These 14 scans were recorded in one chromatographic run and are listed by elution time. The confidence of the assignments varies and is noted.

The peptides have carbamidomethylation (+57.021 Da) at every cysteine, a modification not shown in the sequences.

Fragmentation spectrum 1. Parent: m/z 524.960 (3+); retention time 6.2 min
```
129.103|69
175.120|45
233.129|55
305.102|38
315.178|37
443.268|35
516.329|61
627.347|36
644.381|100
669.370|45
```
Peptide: ASRKPEPYQGKGVR, high
Measured neutral mass: 1571.858 Da
Explained peaks:
* 175.120 = y_1
* 315.178 = b_3
* 443.268 = b_4
* 516.329 = y_5
* 644.381 = y_6
* 669.370 = b_6

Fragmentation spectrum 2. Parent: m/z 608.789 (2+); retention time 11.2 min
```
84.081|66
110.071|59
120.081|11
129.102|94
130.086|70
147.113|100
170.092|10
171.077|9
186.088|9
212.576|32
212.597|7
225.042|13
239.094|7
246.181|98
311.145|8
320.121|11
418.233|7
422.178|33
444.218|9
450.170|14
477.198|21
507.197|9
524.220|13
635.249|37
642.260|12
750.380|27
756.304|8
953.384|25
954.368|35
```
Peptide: QSGGHGQFGDVK, high
Measured neutral mass: 1215.563 Da
Explained peaks:
* 84.081 = imm K-NH3
* 110.071 = imm H
* 120.081 = imm F
* 129.102 = y_1-H2O
* 130.086 = y_1-NH3
* 147.113 = y_1
* 186.088 = internal GQ
* 246.181 = y_2
* 418.233 = y_4
* 444.218 = y_8++
* 450.170 = b_5-NH3
* 477.198 = b_10-H2O++
* 507.197 = b_6-NH3
* 524.220 = b_6
* 635.249 = b_7-NH3
* 750.380 = y_7
* 953.384 = b_10-H2O
* 954.368 = b_10-NH3

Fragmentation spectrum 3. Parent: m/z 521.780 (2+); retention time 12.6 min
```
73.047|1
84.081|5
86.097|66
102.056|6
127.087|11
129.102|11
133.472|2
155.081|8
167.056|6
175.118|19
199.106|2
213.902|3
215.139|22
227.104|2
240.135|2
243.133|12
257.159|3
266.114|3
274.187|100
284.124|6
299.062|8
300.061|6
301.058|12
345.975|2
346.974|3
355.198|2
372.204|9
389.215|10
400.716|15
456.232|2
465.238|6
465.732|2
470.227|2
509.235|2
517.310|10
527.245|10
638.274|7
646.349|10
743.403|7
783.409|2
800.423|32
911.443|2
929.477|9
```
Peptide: unidentified
Measured neutral mass: 1041.545 Da

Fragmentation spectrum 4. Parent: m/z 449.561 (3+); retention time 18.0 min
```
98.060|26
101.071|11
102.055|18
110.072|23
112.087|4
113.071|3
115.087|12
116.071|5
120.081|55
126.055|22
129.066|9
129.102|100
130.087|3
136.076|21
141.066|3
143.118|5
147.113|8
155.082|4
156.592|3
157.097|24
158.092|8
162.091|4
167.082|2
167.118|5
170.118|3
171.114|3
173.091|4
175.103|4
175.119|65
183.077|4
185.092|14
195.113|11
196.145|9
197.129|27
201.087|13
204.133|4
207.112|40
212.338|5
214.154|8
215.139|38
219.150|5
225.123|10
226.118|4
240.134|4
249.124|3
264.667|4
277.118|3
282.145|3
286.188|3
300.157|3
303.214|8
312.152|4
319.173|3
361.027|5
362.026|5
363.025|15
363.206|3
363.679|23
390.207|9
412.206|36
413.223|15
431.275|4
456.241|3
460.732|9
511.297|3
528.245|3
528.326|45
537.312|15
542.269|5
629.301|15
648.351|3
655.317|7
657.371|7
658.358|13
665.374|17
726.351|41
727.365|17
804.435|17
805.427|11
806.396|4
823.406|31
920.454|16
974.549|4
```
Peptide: unassigned
Measured neutral mass: 1345.661 Da

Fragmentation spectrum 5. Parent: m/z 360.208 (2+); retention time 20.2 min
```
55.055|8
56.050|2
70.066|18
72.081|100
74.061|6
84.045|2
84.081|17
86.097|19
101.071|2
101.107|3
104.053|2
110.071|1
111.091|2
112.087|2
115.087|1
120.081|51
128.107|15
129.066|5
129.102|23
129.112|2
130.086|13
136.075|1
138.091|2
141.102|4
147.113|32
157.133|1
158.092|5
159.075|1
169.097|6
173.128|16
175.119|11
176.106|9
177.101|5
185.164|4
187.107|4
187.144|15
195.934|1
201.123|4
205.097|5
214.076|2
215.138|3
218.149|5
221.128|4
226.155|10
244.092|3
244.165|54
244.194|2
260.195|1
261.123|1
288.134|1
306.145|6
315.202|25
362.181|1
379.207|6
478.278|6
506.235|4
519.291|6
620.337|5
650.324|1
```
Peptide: VTGFAPK, moderate
Measured neutral mass: 718.401 Da
Explained peaks:
* 70.066 = imm P
* 72.081 = imm V
* 74.061 = imm T
* 84.081 = imm K-NH3
* 101.107 = imm K
* 120.081 = imm F
* 129.102 = y_1-H2O
* 130.086 = y_1-NH3
* 141.102 = internal AP-CO
* 147.113 = y_1
* 159.075 = internal TG
* 169.097 = internal AP
* 173.128 = a_2
* 177.101 = internal GF-CO
* 201.123 = b_2
* 205.097 = internal GF
* 226.155 = y_2-H2O
* 244.165 = y_2
* 288.134 = internal TGF-H2O
* 306.145 = internal TGF
* 315.202 = y_3
* 519.291 = y_5
* 620.337 = y_6

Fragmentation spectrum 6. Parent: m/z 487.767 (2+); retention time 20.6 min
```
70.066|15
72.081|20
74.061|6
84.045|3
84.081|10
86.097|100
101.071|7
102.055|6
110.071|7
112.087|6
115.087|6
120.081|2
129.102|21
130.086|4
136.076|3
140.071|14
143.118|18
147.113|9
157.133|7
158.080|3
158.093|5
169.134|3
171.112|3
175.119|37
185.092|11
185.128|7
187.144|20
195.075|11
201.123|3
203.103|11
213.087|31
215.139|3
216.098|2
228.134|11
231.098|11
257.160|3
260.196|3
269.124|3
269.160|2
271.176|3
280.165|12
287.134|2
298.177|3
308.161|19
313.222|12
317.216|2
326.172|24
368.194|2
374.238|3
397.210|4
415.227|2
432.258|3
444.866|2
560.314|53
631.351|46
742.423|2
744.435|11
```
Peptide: ETIAAGGTVR, low; ETLAAGGTVR, very low
I/L variants: identical fragment masses.
Measured neutral mass: 973.519 Da
Explained peaks for the leading candidate:
* 72.081 = imm V
* 74.061 = imm T
* 84.045 = imm E-H2O
* 86.097 = imm L/I
* 102.055 = a_1
* 112.087 = imm R-NH3
* 157.133 = internal IA-CO
* 158.093 = y_1-NH3
* 175.119 = y_1
* 185.128 = internal IA
* 187.144 = internal TI-CO
* 201.123 = internal TV
* 203.103 = a_2
* 213.087 = b_2-H2O
* 215.139 = internal TI
* 216.098 = internal GGT
* 231.098 = b_2
* 257.160 = y_2-NH3
* 287.134 = internal AGGT
* 326.172 = b_3-H2O
* 397.210 = b_4-H2O
* 432.258 = y_4
* 560.314 = y_6
* 631.351 = y_7
* 744.435 = y_8

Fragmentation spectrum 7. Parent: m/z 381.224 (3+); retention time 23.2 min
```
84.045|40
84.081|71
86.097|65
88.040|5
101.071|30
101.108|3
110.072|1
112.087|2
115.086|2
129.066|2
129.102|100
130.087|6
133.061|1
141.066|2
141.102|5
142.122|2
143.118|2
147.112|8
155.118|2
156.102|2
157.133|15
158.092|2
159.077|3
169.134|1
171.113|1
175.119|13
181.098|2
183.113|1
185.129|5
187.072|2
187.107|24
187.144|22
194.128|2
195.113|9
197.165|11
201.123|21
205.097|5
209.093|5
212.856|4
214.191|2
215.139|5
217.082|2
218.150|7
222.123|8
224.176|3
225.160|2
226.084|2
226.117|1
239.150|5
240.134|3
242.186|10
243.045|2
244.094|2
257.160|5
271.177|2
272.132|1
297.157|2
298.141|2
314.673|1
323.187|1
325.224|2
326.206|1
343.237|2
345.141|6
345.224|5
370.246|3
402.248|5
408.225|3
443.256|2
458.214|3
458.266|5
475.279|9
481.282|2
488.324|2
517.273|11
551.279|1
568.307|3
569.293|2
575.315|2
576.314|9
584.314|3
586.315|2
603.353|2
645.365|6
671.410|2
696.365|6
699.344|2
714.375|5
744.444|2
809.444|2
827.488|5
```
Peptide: no peptide assigned
Measured neutral mass: 1140.650 Da

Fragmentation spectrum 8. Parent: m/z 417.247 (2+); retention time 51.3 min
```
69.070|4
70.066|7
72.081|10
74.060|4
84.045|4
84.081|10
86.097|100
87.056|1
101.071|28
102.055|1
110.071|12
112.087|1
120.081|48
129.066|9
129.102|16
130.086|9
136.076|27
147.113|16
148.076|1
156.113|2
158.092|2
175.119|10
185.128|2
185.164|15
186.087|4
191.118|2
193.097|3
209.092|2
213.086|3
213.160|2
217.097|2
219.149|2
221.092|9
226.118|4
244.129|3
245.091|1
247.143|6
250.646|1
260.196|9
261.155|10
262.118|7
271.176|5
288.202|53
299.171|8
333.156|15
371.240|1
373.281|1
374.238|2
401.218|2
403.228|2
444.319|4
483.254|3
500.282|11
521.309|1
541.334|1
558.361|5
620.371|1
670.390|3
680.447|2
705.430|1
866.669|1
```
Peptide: GAFNALLK, high
Measured neutral mass: 832.479 Da
Explained peaks:
* 84.081 = imm K-NH3
* 86.097 = imm L/I
* 87.056 = imm N
* 101.071 = a_2
* 120.081 = imm F
* 129.066 = b_2
* 129.102 = y_1-H2O
* 130.086 = y_1-NH3
* 147.113 = y_1
* 158.092 = internal NA-CO
* 185.128 = internal AL
* 186.087 = internal NA
* 260.196 = y_2
* 262.118 = internal FN
* 299.171 = internal NAL
* 333.156 = internal AFN
* 373.281 = y_3
* 444.319 = y_4
* 541.334 = y_5-NH3
* 558.361 = y_5
* 705.430 = y_6

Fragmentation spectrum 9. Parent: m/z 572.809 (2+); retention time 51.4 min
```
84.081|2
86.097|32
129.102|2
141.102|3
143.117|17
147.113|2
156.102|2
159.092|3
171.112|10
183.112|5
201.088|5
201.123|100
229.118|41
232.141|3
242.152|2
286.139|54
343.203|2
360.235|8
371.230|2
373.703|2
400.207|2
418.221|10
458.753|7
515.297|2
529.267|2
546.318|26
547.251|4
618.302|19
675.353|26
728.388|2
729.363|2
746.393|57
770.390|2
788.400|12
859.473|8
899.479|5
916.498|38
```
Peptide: K(ac)DIIDELEK, very low
Measured neutral mass: 1143.603 Da
Explained peaks:
* 84.081 = imm K-NH3
* 86.097 = imm L/I
* 129.102 = y_1-H2O
* 143.117 = a_1
* 147.113 = y_1
* 286.139 = b_2
* 371.230 = a_3
* 373.703 = y_6++
* 728.388 = y_6-H2O
* 729.363 = y_6-NH3
* 746.393 = y_6
* 859.473 = y_7

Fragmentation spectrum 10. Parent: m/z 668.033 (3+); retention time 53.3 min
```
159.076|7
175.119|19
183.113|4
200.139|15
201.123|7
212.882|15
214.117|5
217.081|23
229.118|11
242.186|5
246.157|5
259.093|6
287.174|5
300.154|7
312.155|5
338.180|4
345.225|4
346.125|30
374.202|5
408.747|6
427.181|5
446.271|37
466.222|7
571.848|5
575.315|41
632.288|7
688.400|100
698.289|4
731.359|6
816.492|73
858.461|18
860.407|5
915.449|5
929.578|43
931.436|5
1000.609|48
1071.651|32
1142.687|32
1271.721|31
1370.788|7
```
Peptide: no peptide assigned
Measured neutral mass: 2001.077 Da

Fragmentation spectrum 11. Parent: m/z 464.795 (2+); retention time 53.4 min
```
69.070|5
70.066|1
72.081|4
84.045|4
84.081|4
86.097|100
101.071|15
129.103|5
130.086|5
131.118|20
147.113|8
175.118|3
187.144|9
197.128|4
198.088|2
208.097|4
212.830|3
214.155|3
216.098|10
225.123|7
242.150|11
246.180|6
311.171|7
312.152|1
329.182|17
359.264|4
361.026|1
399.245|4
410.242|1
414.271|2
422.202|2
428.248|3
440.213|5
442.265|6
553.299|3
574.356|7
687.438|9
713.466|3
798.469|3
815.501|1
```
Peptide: AAVSAGLLVK, moderate
Measured neutral mass: 927.575 Da
Explained peaks:
* 72.081 = imm V
* 84.081 = imm K-NH3
* 86.097 = imm L/I
* 129.103 = y_1-H2O
* 130.086 = y_1-NH3
* 147.113 = y_1
* 198.088 = internal SAG-H2O
* 214.155 = a_3
* 216.098 = internal SAG
* 242.150 = b_3
* 246.180 = y_2
* 311.171 = b_4-H2O
* 329.182 = b_4
* 359.264 = y_3
* 687.438 = y_7

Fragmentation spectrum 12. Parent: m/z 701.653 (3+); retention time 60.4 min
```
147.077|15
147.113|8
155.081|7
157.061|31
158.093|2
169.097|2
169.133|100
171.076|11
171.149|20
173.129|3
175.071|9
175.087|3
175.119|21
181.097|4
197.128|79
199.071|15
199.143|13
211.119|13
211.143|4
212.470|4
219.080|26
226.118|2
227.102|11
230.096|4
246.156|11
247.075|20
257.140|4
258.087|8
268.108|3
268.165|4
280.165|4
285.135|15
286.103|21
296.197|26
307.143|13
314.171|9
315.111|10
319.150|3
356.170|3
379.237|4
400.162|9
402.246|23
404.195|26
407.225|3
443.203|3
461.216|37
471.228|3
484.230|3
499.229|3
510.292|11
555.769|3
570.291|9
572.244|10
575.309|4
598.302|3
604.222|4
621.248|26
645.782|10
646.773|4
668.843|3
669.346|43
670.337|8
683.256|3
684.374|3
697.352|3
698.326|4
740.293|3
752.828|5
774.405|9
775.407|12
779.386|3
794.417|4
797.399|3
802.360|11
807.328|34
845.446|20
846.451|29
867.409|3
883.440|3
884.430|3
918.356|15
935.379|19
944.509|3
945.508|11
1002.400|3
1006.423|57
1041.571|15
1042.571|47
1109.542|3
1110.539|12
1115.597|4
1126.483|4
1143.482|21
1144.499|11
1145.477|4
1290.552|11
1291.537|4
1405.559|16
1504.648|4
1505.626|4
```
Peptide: no peptide assigned
Measured neutral mass: 2101.937 Da

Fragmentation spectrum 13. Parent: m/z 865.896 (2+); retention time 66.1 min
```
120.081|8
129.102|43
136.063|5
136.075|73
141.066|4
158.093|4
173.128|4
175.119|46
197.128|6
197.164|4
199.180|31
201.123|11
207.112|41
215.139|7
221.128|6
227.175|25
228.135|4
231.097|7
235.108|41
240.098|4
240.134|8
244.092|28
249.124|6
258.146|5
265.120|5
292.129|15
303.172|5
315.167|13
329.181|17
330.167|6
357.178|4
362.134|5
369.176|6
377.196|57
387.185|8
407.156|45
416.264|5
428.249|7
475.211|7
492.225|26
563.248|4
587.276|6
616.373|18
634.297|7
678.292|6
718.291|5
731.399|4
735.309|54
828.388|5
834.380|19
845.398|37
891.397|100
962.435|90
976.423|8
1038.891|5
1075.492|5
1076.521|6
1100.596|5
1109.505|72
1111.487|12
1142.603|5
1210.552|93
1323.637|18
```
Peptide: unidentified
Measured neutral mass: 1729.777 Da

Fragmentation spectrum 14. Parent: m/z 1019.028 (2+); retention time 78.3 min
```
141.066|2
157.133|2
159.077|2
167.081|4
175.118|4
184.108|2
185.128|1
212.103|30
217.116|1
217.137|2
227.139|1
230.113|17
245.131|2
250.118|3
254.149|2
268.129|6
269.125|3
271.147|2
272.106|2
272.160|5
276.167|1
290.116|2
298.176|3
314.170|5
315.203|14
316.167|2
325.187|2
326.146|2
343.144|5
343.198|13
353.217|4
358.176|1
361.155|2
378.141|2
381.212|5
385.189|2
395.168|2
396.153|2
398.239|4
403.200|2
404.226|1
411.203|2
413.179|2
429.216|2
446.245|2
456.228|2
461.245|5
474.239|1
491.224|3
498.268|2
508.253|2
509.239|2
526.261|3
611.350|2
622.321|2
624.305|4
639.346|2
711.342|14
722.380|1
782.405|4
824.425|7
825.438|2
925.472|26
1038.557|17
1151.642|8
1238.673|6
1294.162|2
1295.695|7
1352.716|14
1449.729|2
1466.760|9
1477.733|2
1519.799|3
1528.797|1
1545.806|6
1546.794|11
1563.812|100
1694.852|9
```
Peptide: AAALM(ox)PNGGSLITLSYGGATR, high; AAAM(ox)LPNGGSLITLSYGGATR, very low
These differ by one swap of neighbours.
Measured neutral mass: 2036.041 Da
Explained peaks for the leading candidate:
* 157.133 = internal AL-CO
* 175.118 = y_1
* 184.108 = internal PN-CO
* 185.128 = internal AL
* 212.103 = internal PN
* 230.113 = internal GAT
* 269.125 = internal PNG
* 276.167 = y_2
* 326.146 = internal PNGG
* 358.176 = internal LM(ox)P
* 403.200 = internal AALM(ox)
* 404.226 = y_4
* 413.179 = internal PNGGS
* 429.216 = internal ALM(ox)P
* 446.245 = a_5
* 456.228 = b_5-H2O
* 461.245 = y_5
* 474.239 = b_5
* 526.261 = internal PNGGSL
* 624.305 = y_6
* 639.346 = y_13-H2O++
* 711.342 = y_7
* 782.405 = y_16++
* 824.425 = y_8
* 925.472 = y_9
* 1038.557 = y_10
* 1151.642 = y_11
* 1238.673 = y_12
* 1295.695 = y_13
* 1352.716 = y_14
* 1449.729 = y_15-NH3
* 1466.760 = y_15
* 1545.806 = y_16-H2O
* 1546.794 = y_16-NH3
* 1563.812 = y_16

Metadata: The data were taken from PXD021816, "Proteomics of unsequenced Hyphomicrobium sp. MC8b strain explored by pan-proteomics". Taxonomy: Hyphomicrobium sp. MC8b. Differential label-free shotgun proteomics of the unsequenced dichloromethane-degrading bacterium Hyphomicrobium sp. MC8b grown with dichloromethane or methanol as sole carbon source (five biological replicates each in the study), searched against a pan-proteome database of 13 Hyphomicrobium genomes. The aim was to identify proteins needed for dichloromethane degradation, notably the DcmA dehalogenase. The sample: strain: MC8b; material: cells; medium: mineral minimal medium; time: exponential phase; genome: PRJEB40967. The proteins had been digested by trypsin. What were the spectra measured on? Q Exactive HF.